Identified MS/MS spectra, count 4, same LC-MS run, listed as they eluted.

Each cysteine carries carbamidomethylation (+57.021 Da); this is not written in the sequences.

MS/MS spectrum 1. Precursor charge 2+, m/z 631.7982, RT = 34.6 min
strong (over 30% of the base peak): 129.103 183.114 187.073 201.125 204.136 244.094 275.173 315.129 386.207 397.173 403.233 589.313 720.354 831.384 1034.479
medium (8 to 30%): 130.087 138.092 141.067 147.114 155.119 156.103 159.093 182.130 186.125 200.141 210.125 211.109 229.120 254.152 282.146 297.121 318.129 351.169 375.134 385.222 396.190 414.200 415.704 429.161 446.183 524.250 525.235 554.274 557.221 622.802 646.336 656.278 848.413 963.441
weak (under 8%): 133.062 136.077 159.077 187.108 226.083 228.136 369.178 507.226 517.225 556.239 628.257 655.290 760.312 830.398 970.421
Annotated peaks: y3 at 275.173 | y5 at 589.313 | y6 at 720.354 | y9 at 1034.479 | y2 at 204.136 | y4-NH3 at 386.207 | y7-NH3 at 831.384 | internal-DQ at 244.094 | y1-H2O at 129.103 | y4 at 403.233 | internal-AD at 187.073 | b4-NH3 at 397.173 | internal-ADQ at 315.129 | y8 at 963.441 | b2-NH3 at 211.109 | b5-NH3 at 525.235 | y4-H2O at 385.222 | y7 at 848.413 | a2 at 200.141 | y1 at 147.114 | b3-NH3 at 282.146 | y2-H2O at 186.125 | immonium W at 159.093 | b6-NH3 at 656.278 | y1-NH3 at 130.087 | b4-H2O at 396.190 | internal-MW at 318.129 | b2-H2O at 210.125 | internal-DQM at 375.134 | b4 at 414.200 | b5-H2O at 524.250 | internal-MWQA at 517.225 | b8-NH3 at 970.421 | y2-NH3 at 187.108 | b6-H2O at 655.290 | internal-AD-CO at 159.077 | b2 at 228.136
Rank 1: QVADQMWQAGK isolated at M+1 - fairly confident; Q(+0.98)VADQMWQAGK - doubtful
Chemical formula: C54H84N16O17S
Calculated monoisotopic mass: 1260.5921 Da
Taxon: Homo sapiens

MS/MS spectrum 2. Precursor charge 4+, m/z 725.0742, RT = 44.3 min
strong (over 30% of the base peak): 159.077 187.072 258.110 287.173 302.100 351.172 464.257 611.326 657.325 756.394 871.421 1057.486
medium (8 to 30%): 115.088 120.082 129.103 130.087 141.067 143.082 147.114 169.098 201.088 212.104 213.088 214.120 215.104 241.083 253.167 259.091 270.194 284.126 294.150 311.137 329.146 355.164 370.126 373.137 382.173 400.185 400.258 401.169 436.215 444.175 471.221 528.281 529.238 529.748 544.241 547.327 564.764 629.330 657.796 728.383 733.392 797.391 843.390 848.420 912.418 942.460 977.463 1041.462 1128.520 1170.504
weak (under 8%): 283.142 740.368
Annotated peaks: b5 at 657.325 | y3 at 351.172 | b7 at 871.421 | internal-DA at 187.072 | b6 at 756.394 | internal-ADA at 258.110 | y5 at 611.326 | b9 at 1057.486 | internal-DAD at 302.100 | y4 at 464.257 | y3-CH4SO at 287.173 | internal-DA-CO at 159.077 | b4 at 528.281 | y5-CH4SO at 547.327 | y7 at 797.391 | y8 at 912.418 | internal-ADAA at 329.146 | y7-CH4SO at 733.392 | y4-CH4SO at 400.258 | b8 at 942.460 | y8-CH4SO at 848.420 | internal-AA at 143.082 | internal-VD at 215.104 | immonium F at 120.082 | y9 at 1041.462 | internal-AE at 201.088 | y1 at 147.114 | internal-DADA at 373.137 | a5 at 629.330 | b7^2 at 436.215 | b12^2 at 657.796 | internal-VDAD at 401.169 | internal-AAA at 214.120 | b2-NH3 at 253.167 | y2 at 294.150 | internal-REEE at 544.241 | b10 at 1128.520 | y9-CH4SO at 977.463 | y1-H2O at 129.103 | y1-NH3 at 130.087 | b2 at 270.194 | internal-AA-CO at 115.088 | y10 at 1170.504 | b10^2 at 564.764 | y6 at 740.368
Rank 1: LREEEVDADAADAAAAEEEDGEFLGM(+15.99)K - confident
Chemical formula: C119H185N31O51S
Calculated monoisotopic mass: 2896.2556 Da
Taxon: Homo sapiens

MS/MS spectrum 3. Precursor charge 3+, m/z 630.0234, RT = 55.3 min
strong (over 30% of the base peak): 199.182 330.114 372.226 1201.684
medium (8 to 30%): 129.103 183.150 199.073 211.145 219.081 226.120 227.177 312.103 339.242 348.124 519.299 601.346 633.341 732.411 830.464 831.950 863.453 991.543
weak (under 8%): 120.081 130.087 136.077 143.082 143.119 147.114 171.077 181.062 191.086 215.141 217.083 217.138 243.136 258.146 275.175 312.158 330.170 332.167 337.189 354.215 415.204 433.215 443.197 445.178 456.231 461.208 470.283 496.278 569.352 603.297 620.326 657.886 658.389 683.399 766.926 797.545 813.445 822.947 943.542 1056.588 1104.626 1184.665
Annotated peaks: a2 at 199.182 | y10 at 1201.684 | internal-ESM-H2O at 330.114 | y3 at 372.226 | b2 at 227.177 | y10^2 at 601.346 | y8 at 991.543 | y7 at 863.453 | internal-ESM at 348.124 | y1-H2O at 129.103 | internal-IP-CO at 183.150 | internal-ES-H2O at 199.073 | internal-PQ at 226.120 | y5 at 633.341 | y6 at 732.411 | y4 at 519.299 | internal-PIK at 339.242 | internal-SM at 219.081 | internal-IP at 211.145 | internal-ES at 217.083 | y8^2 at 496.278 | y13^2 at 766.926 | immonium F at 120.081 | internal-PIKMVN at 683.399 | internal-LE-CO at 215.141 | y10-NH3 at 1184.665 | internal-SMI at 332.167 | internal-LE at 243.136 | y3-H2O at 354.215 | internal-LES-H2O at 312.158 | internal-SM-CO at 191.086 | y1 at 147.114 | internal-LESM at 461.208 | y9 at 1104.626 | y2-NH3 at 258.146 | y2 at 275.175 | internal-PIKMV at 569.352 | internal-LES at 330.170 | y1-NH3 at 130.087 | y11^2 at 657.886 | internal-PIKM at 470.283
Rank 1: LLESMIPIKMVNFPQK - confident
Chemical formula: C87H146N20O22S2
Calculated monoisotopic mass: 1887.0362 Da
Taxon: Homo sapiens

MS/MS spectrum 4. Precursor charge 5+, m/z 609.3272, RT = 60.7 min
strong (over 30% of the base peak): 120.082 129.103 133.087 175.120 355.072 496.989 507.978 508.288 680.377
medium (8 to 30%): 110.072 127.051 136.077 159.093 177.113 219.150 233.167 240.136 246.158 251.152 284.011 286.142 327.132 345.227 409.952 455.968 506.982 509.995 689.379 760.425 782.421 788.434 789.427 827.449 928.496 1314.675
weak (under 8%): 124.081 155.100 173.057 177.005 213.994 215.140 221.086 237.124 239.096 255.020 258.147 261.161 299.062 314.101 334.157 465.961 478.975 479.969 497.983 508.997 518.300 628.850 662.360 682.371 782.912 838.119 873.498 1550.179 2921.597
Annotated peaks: immonium F at 120.082 | y6 at 680.377 | y4 at 508.288 | y1 at 175.120 | y3 at 345.227 | y13^2 at 782.421 | y2 at 246.158 | b3 at 286.142 | y8 at 928.496 | immonium W at 159.093 | immonium Y at 136.077 | y7 at 827.449 | immonium H at 110.072 | b2 at 173.057 | a3 at 258.147 | internal-KELF at 518.300
Rank 1: GDLFVKELFWMLHLQKETFATYVAR - fairly confident
Chemical formula: C145H216N34O36S
Calculated monoisotopic mass: 3041.5837 Da
Taxon: Homo sapiens

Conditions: The sample comes from Homo sapiens. The digestion used trypsin. Peptides were fragmented with HCD.